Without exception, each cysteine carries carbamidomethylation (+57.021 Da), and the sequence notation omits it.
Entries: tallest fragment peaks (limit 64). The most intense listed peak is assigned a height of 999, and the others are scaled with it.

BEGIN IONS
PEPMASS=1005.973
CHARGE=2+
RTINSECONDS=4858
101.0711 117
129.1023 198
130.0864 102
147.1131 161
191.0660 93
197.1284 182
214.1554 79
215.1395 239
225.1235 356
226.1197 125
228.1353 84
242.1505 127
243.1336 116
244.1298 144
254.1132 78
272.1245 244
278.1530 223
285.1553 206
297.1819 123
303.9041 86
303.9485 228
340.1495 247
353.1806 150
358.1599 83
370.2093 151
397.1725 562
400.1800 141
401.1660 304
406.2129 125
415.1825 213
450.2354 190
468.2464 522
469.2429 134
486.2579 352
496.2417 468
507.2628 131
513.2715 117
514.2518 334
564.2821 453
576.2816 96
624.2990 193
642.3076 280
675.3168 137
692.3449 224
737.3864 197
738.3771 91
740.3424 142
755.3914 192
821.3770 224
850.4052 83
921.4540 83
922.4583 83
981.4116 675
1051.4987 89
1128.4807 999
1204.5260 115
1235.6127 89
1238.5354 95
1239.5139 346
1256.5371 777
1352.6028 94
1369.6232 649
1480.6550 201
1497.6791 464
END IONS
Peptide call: ELDGVQLQFCEQGTQMK, 0.99
Elemental formula: C84H135N23O30S2
Theoretical neutral mass: 2009.9187 Da
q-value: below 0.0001
Taxon: Mus musculus
Order not shown by the fragments: E1-L2
Assigned peaks: 101.0711: imm Q; 129.1023: y1-H2O; 130.0864: y1-NH3; 147.1131: y1; 214.1554: int. QL-CO; 215.1395: a2; 225.1235: b2-H2O; 228.1353: int. VQ; 242.1505: int. QL; 243.1336: b2; 272.1245: int. DGV; 278.1530: y2; 285.1553: int. GVQ; 340.1495: b3-H2O; 358.1599: b3; 370.2093: int. QLQ; 397.1725: b4-H2O; 400.1800: int. DGVQ; 406.2129: y3; 415.1825: b4; 486.2579: a5; 496.2417: b5-H2O; 507.2628: y4; 514.2518: b5; 564.2821: y5; 624.2990: b6-H2O; 642.3076: b6; 675.3168: y6-NH3; 692.3449: y6; 737.3864: b7-H2O; 740.3424: y12-H2O 2+; 755.3914: b7; 821.3770: y7; 981.4116: y8; 1128.4807: y9; 1238.5354: y10-H2O; 1239.5139: y10-NH3; 1256.5371: y10; 1352.6028: y11-NH3; 1369.6232: y11; 1480.6550: y12-NH3; 1497.6791: y12

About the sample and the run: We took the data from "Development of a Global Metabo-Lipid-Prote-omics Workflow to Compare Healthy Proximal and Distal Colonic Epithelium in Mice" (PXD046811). Biological source: Mus musculus. Proximal and distal colonic epithelium of healthy wild-type mice were compared using a combined metabolomics, lipidomics and proteomics workflow. Each colon region was sampled from four mice in three biopsies each. The proteomics data are label-free. For digestion, trypsin was used. Tandem mass spectra were obtained on Q Exactive HF-X by means of HCD fragmentation.